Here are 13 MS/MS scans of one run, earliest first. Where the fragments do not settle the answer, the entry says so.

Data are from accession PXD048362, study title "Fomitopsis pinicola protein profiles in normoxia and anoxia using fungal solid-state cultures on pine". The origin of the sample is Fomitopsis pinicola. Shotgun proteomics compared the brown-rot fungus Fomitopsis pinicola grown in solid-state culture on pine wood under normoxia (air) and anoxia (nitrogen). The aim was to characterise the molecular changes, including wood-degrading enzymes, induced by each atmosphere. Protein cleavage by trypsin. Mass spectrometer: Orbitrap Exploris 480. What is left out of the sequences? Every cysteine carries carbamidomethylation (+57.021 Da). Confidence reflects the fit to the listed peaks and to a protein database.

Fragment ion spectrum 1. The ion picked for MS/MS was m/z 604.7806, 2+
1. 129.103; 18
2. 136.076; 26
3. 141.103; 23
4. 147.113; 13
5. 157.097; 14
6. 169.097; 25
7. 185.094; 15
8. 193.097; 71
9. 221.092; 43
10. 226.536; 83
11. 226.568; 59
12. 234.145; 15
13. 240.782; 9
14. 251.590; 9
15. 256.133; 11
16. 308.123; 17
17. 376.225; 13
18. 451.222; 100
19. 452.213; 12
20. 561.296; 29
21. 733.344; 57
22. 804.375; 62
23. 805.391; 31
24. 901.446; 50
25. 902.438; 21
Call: GYSPAGN(deam)GQGTAK [95%]
Formula: C50H77N15O20
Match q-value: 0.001
Source protein: Protein kinase domain-containing protein (FOMPIDRAFT_1024553, S8E5T7)
Assigned peaks:
ion	m/z
y1	147.113
y4	376.225
y6	561.296
y8	733.344
y9	804.375
y10	901.446
y10(2+)	451.222
b2	221.092
b3	308.123
y1-H2O	129.103
a2	193.097
internal PA-CO	141.103
internal PA	169.097
immonium Y	136.076

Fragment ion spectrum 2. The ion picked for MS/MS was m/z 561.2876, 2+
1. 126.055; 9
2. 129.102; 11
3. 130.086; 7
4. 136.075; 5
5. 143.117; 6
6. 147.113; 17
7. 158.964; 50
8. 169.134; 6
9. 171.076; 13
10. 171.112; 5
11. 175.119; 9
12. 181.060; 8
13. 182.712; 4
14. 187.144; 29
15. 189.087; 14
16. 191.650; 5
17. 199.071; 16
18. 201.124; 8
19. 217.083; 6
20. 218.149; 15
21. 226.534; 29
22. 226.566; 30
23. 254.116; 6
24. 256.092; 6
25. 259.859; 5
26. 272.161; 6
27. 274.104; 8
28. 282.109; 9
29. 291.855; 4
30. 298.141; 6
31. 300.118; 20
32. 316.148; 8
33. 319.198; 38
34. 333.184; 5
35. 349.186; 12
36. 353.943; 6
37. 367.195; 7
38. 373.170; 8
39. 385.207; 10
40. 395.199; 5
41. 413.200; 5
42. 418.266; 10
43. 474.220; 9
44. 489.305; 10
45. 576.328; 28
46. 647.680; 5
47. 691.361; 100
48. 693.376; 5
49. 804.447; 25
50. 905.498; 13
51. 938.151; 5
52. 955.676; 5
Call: ESTIDSAVTAK [99%]
Formula: C46H80N12O20
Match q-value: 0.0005
Source protein: NAD-binding protein (FOMPIDRAFT_159509, S8FL60)
Assigned peaks:
ion	m/z
y1	147.113
y2	218.149
y3	319.198
y4	418.266
y5	489.305
y6	576.328
y7	691.361
y8	804.447
y9	905.498
b2	217.083
y1-H2O	129.102
y1-NH3	130.086
y2-NH3	201.124
b2-H2O	199.071
b3-H2O	300.118
b4-H2O	413.200
a2	189.087
internal AV-CO	143.117
internal AV	171.112
internal DSA-H2O	256.092
internal AVT	272.161
internal DSA	274.104
internal IDS-H2O	298.141
internal IDS	316.148
internal DSAV	373.170

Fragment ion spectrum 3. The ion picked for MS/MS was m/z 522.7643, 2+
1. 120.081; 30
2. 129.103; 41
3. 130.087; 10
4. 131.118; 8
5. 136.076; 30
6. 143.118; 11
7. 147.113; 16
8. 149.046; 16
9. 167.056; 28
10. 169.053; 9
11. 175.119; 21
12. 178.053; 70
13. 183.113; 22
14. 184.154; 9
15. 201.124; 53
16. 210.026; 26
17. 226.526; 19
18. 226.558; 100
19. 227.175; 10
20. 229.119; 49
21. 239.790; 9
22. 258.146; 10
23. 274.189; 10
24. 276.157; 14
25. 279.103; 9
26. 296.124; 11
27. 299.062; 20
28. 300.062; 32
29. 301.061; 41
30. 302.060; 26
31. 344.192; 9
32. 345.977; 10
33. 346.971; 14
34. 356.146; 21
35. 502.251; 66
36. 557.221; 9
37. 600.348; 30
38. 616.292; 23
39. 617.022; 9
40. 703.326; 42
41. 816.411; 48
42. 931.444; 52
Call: unknown

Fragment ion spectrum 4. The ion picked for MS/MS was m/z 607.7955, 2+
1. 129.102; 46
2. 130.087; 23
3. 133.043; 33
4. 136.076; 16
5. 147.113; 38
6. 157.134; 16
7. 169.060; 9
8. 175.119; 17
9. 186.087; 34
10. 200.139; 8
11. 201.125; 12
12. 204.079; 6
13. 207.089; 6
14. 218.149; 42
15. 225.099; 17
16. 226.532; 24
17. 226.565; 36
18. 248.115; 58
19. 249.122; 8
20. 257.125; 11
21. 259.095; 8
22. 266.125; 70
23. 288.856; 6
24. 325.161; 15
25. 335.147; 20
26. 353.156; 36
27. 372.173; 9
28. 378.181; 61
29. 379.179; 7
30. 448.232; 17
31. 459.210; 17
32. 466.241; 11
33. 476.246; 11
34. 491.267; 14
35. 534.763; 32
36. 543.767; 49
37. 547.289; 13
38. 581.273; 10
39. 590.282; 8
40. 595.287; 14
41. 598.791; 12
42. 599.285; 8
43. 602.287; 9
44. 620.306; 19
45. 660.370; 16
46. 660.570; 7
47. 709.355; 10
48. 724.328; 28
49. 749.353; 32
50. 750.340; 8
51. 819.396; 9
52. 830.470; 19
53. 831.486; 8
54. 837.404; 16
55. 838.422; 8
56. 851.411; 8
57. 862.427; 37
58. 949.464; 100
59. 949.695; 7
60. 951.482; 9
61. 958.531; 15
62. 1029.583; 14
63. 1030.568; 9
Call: GAHSIEELCAK [99%]
Formula: C50H83N15O18S
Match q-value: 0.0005
Source protein: 6-phosphogluconate dehydrogenase, decarboxylating (FOMPIDRAFT_1021897, S8G1G7)
Assigned peaks:
ion	m/z
y1	147.113
y2	218.149
y3	378.181
y4	491.267
y5	620.306
y6	749.353
y7	862.427
y8	949.464
y9(2+)	543.767
b3	266.125
b4	353.156
b5	466.241
b6	595.287
b7	724.328
b8	837.404
y1-H2O	129.102
y1-NH3	130.087
y2-H2O	200.139
y2-NH3	201.125
y5-H2O	602.287
y9-H2O(2+)	534.763
b3-H2O	248.115
b4-H2O	335.147
b5-H2O	448.232
b8-H2O	819.396
a4	325.161
precursor-H2O(2+)	598.791
precursor-NH3(2+)	599.285
internal HS-H2O	207.089
internal HS	225.099
internal SIEE	459.210
immonium C(cam)	133.043

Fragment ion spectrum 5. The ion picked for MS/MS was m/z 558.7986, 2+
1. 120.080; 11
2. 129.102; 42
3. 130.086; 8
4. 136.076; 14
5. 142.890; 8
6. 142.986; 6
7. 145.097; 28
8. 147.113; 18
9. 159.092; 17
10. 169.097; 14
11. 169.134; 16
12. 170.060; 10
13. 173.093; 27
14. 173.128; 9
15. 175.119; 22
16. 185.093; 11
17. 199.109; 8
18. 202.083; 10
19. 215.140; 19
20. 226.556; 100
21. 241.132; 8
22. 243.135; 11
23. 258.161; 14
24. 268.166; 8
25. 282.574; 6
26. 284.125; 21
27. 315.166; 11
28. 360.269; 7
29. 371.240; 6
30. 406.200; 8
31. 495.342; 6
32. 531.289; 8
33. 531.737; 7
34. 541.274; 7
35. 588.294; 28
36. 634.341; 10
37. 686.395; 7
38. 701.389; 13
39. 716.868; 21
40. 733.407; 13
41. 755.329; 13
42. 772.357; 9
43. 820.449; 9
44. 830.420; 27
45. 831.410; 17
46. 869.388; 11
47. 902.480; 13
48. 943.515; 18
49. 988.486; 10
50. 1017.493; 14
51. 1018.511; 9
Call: TALELGCPVR picked at isotope +1 [99%]
Formula: C47H82N14O15S
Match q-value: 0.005
Source protein: Fatty acid synthase subunit alpha (FOMPIDRAFT_96274, S8EEG1)
Assigned peaks:
ion	m/z
y1	175.119
y3	371.240
y5	588.294
y6	701.389
y7	830.420
y8	943.515
b2	173.093
b3-H2O	268.166
a2	145.097

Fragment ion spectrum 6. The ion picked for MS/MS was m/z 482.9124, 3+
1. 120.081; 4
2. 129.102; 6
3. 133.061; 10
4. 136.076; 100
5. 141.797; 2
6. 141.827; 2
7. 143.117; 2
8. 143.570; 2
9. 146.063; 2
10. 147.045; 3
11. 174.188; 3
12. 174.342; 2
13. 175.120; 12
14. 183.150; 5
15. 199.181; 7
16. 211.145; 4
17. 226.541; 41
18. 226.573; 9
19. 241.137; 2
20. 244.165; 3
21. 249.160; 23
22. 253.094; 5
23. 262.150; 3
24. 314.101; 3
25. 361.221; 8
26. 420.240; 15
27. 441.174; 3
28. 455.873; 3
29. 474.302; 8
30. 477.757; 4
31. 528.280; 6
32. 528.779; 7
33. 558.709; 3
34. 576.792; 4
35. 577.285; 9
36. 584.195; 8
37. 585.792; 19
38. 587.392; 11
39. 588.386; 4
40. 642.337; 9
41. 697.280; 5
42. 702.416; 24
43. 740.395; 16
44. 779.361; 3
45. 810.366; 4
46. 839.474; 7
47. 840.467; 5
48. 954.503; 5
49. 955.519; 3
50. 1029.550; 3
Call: no confident match

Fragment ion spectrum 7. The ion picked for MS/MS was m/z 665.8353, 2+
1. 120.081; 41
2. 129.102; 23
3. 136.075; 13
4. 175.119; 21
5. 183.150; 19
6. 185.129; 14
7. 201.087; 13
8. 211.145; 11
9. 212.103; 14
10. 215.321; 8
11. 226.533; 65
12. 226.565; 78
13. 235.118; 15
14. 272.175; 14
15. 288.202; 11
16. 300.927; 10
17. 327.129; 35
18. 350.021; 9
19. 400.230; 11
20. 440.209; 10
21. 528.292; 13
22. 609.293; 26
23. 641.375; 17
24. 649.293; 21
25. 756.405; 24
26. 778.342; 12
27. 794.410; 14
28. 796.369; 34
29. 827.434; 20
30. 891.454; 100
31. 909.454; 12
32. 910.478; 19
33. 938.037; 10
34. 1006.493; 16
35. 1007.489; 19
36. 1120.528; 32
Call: unassigned

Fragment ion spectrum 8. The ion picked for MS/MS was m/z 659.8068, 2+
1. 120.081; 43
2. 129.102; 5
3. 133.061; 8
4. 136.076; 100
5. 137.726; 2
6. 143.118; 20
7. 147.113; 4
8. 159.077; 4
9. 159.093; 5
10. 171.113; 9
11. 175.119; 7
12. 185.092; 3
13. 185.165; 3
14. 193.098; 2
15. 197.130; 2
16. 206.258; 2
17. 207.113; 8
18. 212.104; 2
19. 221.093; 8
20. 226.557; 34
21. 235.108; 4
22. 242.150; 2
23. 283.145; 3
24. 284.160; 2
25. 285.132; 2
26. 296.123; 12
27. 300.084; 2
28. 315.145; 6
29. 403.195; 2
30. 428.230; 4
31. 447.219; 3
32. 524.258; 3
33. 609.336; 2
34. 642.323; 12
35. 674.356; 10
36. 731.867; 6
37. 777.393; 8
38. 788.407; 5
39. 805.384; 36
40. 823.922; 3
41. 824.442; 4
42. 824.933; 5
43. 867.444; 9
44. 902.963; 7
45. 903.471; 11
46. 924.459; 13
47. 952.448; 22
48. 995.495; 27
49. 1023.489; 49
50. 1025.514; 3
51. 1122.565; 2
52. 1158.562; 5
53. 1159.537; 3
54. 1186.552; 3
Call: RGEELGYFAYGG [75%]; or something unlisted [25%]
Assigned peaks:
ion	m/z
y2	133.061
y3	296.123
b6	642.323
b7	805.384
b7(2+)	403.195
b8	952.448
b9	1023.489
b10	1186.552
a7	777.393
a8	924.459
a9	995.495
a10	1158.562
internal LG-CO	143.118
internal LG	171.113
internal GY-CO	193.098
internal AY-CO	207.113
internal GY	221.093
internal AY	235.108
immonium F	120.081
immonium Y	136.076

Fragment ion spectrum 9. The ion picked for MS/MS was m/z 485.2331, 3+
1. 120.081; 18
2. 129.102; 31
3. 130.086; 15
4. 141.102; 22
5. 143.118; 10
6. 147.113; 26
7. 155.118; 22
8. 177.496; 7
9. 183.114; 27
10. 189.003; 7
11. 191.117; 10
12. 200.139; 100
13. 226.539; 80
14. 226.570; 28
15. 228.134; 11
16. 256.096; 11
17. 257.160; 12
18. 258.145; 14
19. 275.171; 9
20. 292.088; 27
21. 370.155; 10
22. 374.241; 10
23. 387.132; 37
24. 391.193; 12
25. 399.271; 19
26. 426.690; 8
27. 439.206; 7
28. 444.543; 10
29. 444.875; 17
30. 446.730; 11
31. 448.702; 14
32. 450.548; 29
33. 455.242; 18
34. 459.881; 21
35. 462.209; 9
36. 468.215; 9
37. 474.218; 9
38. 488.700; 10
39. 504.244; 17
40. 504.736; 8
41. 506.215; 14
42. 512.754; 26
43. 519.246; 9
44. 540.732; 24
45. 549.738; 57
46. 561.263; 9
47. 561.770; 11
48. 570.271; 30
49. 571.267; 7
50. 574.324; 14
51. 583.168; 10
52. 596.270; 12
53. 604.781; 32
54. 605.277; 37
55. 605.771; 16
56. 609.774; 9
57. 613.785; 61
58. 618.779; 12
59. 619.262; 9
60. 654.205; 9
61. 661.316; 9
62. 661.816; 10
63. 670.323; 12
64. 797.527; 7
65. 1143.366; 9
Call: NLSDDALLAEVQK with a calcium ion in place of two protons (+37.947 Da) (unlocalised) [90%]
Source protein: Enoyl reductase (ER) domain-containing protein (FOMPIDRAFT_1023738, S8FFX6)
Assigned peaks:
ion	m/z
y1	147.113
y2	275.171
y3	374.241
y5	574.324
y9(2+)	512.754
y10(2+)	570.271
y11(2+)	613.785
y12(2+)	670.323
b2	228.134
b5	583.168
b6	654.205
y1-H2O	129.102
y1-NH3	130.086
y2-H2O	257.160
y2-NH3	258.145
y9-NH3(2+)	504.244
y10-H2O(2+)	561.263
y11-H2O(2+)	604.781
y12-H2O(2+)	661.316
y12-NH3(2+)	661.816
a2	200.139
y10-H2O(2+) M+1	561.770
y11-H2O(2+) M+1	605.277

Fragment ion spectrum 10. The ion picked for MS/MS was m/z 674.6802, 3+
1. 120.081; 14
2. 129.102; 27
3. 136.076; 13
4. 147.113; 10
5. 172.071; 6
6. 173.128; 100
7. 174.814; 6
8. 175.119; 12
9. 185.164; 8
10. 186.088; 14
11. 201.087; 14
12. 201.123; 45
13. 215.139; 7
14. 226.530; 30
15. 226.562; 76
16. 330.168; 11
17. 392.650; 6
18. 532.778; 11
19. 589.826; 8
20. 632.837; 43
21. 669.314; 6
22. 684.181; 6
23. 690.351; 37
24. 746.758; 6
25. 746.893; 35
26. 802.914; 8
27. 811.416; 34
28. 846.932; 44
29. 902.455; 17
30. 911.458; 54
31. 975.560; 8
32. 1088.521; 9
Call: SLEAELDSLQVGYGR(me)GTGR [35%]; or something unlisted [65%]
Assigned peaks:
ion	m/z
y1	175.119
y10(2+)	532.778
y12(2+)	632.837
y13(2+)	690.351
y14(2+)	746.893
y15(2+)	811.416
y16(2+)	846.932
y17(2+)	911.458
b2	201.123
b3	330.168
y15-NH3(2+)	802.914
y17-H2O(2+)	902.455
a2	173.128
internal EA	201.087
immonium Y	136.076

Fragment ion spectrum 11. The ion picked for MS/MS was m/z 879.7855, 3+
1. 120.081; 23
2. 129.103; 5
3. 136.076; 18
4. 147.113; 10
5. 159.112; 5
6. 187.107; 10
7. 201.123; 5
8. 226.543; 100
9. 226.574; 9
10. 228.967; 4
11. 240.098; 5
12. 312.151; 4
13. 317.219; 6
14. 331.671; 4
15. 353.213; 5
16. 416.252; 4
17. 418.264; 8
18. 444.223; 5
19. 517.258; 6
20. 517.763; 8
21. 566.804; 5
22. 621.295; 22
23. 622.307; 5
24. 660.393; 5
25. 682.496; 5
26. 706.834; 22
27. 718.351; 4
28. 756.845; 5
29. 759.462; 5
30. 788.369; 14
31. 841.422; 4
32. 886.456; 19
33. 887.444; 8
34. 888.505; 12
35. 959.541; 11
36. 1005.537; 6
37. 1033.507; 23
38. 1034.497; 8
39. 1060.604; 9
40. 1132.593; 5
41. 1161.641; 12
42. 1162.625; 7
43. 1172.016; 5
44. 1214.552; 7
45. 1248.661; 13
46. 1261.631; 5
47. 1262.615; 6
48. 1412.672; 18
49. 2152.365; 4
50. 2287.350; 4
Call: SPIHADPPAFVEQSTTAEVLETGIK [99%]
Formula: C117H185N29O40
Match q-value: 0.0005
Assigned peaks:
ion	m/z
y1	147.113
y3	317.219
y3(2+)	159.112
y4	418.264
y6	660.393
y7	759.462
y8	888.505
y9	959.541
y10	1060.604
y11	1161.641
y12	1248.661
b6	621.295
b7	718.351
b9	886.456
b10	1033.507
b10(2+)	517.258
b11	1132.593
b11(2+)	566.804
b12	1261.631
y1-H2O	129.103
y4-NH3(2+)	201.123
b12-H2O(2+)	622.307
immonium F	120.081
b10(2+) M+1	517.763

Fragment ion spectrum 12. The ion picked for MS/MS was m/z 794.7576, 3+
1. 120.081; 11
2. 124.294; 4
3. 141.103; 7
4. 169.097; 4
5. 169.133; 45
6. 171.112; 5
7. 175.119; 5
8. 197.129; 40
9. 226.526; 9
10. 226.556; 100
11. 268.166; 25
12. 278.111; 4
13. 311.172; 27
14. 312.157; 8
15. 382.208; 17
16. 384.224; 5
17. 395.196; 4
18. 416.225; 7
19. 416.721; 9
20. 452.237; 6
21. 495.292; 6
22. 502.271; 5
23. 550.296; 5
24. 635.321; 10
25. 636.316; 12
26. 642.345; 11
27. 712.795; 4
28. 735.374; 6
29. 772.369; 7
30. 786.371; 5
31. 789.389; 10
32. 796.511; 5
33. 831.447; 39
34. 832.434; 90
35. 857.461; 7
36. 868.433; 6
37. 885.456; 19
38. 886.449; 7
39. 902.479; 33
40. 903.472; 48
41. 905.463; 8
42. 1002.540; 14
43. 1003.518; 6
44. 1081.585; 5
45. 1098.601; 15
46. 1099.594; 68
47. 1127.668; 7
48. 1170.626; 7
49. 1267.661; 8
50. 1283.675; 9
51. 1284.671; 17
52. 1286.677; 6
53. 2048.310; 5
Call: LGVNYNQLPVNAPVAPVAN(deam)FQR [50%]; or LGVNYNQLPVNAPVAPVANFQ(deam)R [50%]
Source protein: Catalase (FOMPIDRAFT_1147363, S8E811)
Assigned peaks for the first candidate:
ion	m/z
y1	175.119
y5	636.316
y6	735.374
y7	832.434
y7(2+)	416.721
y8	903.472
y8(2+)	452.237
y9	1002.540
y10	1099.594
y10(2+)	550.296
y11	1170.626
y12	1284.671
b2	171.112
b4	384.224
b7	789.389
b8	902.479
b10	1098.601
b12	1283.675
y8-NH3	886.449
y12-NH3	1267.661
b7-NH3	772.369
b8-NH3	885.456
b10-NH3	1081.585
internal AP-CO	141.103
internal AP	169.097
internal PV-CO	169.133
internal PV	197.129
internal APV	268.166
internal PVN	311.172
internal PVNA	382.208
immonium F	120.081

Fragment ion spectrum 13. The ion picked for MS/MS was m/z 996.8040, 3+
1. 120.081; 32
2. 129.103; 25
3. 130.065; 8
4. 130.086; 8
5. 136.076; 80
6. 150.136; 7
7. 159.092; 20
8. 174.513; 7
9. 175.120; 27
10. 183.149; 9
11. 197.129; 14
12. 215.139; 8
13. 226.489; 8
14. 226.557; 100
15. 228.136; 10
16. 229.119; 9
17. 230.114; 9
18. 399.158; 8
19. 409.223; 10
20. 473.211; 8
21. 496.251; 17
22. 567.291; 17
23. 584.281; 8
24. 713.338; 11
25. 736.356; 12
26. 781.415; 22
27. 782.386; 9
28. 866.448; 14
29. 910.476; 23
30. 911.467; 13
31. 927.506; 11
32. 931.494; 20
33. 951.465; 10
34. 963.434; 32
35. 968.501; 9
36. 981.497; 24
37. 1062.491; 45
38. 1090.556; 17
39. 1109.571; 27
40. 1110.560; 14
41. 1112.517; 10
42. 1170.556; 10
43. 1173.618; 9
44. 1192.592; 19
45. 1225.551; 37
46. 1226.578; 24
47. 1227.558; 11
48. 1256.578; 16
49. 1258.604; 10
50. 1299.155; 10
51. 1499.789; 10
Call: HAFDIESYVYYTQIM(ox)QAETLASAYR picked at isotope +2 [99%]
Formula: C135H196N32O43S
Source protein: Beta-mannosidase B (FOMPIDRAFT_49536, S8EJV5)
Assigned peaks:
ion	m/z
y1	175.120
y3	409.223
y4	496.251
y5	567.291
y7	781.415
y8	910.476
y9	981.497
y10	1109.571
y11	1256.578
y21(2+)	1258.604
b5	584.281
b6	713.338
b8	963.434
b9	1062.491
b10	1225.551
y11-CH4SO	1192.592
b8-H2O(2+)	473.211
internal TL-H2O	197.129
internal TL	215.139
internal DI	229.119
internal TQ	230.114
immonium F	120.081
immonium Y	136.076